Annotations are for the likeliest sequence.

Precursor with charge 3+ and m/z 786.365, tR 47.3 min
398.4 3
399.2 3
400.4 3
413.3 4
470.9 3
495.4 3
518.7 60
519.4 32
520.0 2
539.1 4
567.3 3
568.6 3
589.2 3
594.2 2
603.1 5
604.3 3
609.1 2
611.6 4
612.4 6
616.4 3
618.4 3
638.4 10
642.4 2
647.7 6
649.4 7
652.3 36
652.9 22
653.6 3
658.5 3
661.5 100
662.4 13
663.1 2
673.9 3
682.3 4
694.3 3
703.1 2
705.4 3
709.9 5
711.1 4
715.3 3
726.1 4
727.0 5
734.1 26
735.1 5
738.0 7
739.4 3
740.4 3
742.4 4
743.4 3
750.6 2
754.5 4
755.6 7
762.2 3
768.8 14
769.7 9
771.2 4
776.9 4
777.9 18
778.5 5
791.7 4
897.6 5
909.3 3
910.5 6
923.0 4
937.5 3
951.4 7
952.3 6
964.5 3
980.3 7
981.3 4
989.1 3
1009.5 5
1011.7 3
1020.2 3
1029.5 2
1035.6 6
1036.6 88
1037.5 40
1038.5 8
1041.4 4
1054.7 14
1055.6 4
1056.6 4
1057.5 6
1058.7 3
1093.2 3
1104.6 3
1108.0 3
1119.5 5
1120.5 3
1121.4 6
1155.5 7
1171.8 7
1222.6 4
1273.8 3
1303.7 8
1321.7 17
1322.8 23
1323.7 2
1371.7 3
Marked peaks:
399.2 → y3
642.4 → y5
1036.6 → y9
652.3 → y12++
740.4 → b7
910.5 → b9
1054.7 → b11
1222.6 → b13
1321.7 → b14
661.5 → b14++
518.7 → y9++ or b11-H2O++
1037.5 → y9 iso1
1055.6 → b11 iso1
Peptide: SHVEDGDVAGSPAVPPAEQDPM(+15.99)K(+8.01) - fairly high
Modifications: oxidation on M22 and a heavy SILAC label on K23
Chemical formula: C92[13C]6H153N25[15N]2O38S
Theoretical neutral mass: 2356.0733 Da
Intensity explained: 44%
Bond coverage: 7 of 22
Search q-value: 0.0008
Protein match: Ribosome-binding protein 1 (Rrbp1, Q99PL5)
Residues: 1462-1484
Precursor neutral mass: 2356.073 Da

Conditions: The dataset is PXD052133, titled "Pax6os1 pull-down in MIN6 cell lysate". The analysed material came from Mus musculus. The sample: strain: MIN6; material: cell lysate; treatment: RNA pull-down; bait: Pax6os1 (heavy) mixed with Slc16a1 3' UTR control (light). Peptides were generated by digestion with trypsin. Fragmentation by CID; spectra measured on Orbitrap Fusion. Low-resolution MS/MS; allow 0.5 m/z on fragment masses.